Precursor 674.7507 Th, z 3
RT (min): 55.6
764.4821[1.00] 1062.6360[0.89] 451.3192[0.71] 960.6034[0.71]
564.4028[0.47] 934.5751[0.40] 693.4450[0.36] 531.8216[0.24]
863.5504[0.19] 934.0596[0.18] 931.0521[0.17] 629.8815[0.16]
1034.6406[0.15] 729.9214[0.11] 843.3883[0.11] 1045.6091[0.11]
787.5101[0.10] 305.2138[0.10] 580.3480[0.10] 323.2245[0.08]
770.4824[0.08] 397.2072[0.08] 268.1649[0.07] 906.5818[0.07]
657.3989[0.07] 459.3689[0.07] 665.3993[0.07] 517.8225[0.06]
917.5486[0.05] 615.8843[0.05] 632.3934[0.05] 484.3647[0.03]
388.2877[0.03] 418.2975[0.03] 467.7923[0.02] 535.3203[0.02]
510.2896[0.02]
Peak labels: 451.3192 -> y1, 564.4028 -> y2, 693.4450 -> y3, 764.4821 -> y4, 863.5504 -> y5, 960.6034 -> y6, 787.5101 -> b4, 934.5751 -> b5, 467.7923 -> b5++, 1062.6360 -> b6, 531.8216 -> b6++, 580.3480 -> b7++, 629.8815 -> b8++, 665.3993 -> b9++, 729.9214 -> b10++, 657.3989 -> b3-NH3, 770.4824 -> b4-NH3, 917.5486 -> b5-NH3, 1045.6091 -> b6-NH3, 906.5818 -> a5, 1034.6406 -> a6, 268.1649 -> int. PVA, 397.2072 -> int. PVAE, 510.2896 -> int. PVAEL, 305.2138 -> tag ion
Proposed peptides:
1. [TMTpro]-RNVIFQPVAELK[TMTpro] (firm, 99%)
Mods: a TMTpro tag on the N-terminus and a TMTpro tag on K12
Elemental formula: C81[13C]14H158N20[15N]4O23
Monoisotopic mass: 2021.2283 Da
Precursor error: +1.0 ppm
Bond coverage: 8 of 11

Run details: The biological source of the sample is Homo sapiens. Sample conditions: run type: fraction series; extract: whole proteome (no phospho-enrichment); tmt channels: vehicle (DMSO) or ALK inhibitor (AL1), monoculture or coculture with fibroblasts, 4 replicates each; fraction: 23. The proteins were cleaved with trypsin. The peptides were measured on Q Exactive.